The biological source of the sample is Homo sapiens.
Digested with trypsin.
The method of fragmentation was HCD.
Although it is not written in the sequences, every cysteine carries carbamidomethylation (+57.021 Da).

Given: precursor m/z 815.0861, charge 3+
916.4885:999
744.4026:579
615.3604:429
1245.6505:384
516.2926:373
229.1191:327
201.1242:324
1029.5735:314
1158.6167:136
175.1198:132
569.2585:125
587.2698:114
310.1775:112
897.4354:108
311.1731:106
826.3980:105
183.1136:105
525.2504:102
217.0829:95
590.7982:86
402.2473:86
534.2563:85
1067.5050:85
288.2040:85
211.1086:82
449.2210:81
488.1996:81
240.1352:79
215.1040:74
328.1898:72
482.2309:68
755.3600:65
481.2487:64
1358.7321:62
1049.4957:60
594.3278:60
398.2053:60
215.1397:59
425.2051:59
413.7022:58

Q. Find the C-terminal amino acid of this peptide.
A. R, that is, arginine.

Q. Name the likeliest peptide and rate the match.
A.
* EVVDGSPAAASTISEITAEVNNLR 99%

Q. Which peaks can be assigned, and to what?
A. y8+ 916.4885, y6+ 744.4026, y5+ 615.3604, y11+ 1245.6505, y4+ 516.2926, b2+ 229.1191, a2+ 201.1242, y9+ 1029.5735, y10+ 1158.6167, y1+ 175.1198, b6-H2O+ 569.2585, b6+ 587.2698, b3-H2O+ 310.1775, b10+ 897.4354, PAAA internal 311.1731, b9+ 826.3980, SE internal 217.0829, y3+ 402.2473, b12-H2O+ 1067.5050, y2+ 288.2040, b2-H2O+ 211.1086, PAA internal 240.1352, VD internal 215.1040, b3+ 328.1898, b5-H2O+ 482.2309, b8+ 755.3600, y12+ 1358.7321, PAAAS internal 398.2053, TI internal 215.1397, b4-H2O+ 425.2051

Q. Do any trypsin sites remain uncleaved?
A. No.

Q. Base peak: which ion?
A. m/z 916.4885 is assigned as y8+, that is, the last 8 residues (TAEVNNLR), charge 1+.

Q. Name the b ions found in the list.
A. b2, b3, b6, b8, b9 and b10.

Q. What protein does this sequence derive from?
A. Villin-like protein (VILL, O15195), residues 718 to 741.